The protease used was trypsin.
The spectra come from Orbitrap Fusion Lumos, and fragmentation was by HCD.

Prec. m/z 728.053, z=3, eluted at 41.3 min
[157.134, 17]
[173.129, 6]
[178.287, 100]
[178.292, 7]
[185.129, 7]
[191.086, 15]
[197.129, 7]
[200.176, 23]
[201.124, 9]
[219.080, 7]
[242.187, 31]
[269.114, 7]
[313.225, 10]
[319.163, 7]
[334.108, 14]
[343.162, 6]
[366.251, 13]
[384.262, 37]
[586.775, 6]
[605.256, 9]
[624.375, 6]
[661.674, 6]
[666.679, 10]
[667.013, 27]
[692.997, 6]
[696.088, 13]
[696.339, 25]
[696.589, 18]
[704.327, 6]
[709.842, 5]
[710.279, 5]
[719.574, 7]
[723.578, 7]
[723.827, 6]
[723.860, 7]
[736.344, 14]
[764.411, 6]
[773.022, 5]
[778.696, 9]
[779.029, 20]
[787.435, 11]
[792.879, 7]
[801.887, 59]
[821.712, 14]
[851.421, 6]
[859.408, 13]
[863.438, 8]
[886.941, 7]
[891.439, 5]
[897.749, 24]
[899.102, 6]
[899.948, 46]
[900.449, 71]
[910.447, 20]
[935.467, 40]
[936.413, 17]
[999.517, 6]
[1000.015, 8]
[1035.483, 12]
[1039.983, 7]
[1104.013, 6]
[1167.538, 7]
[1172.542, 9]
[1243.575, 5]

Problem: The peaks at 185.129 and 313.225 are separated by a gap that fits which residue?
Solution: The gap amounts to 128.096; the matching residue is lysine (K) at residue mass 128.095.

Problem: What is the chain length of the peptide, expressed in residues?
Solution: It has 21 residues.

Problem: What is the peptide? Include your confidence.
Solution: {"ALKAPVPVYAHVSMINGDDGK": 0.99}

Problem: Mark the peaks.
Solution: 157.13 a2; 185.13 b2; 313.23 b3; 319.16 y3; 366.25 b4-H2O; 384.26 b4; 586.78 y11²⁺; 605.26 y6; 666.68 y19³⁺; 792.88 y15-H2O²⁺; 801.89 y15²⁺; 851.42 y16²⁺; 891.44 y17-NH3²⁺; 899.95 y17²⁺; 900.45 y17²⁺ M+1; 935.47 y18²⁺; 936.41 y9; 999.52 y19²⁺; 1000.02 y19²⁺ M+1; 1035.48 y10; 1172.54 y11; 1243.58 y12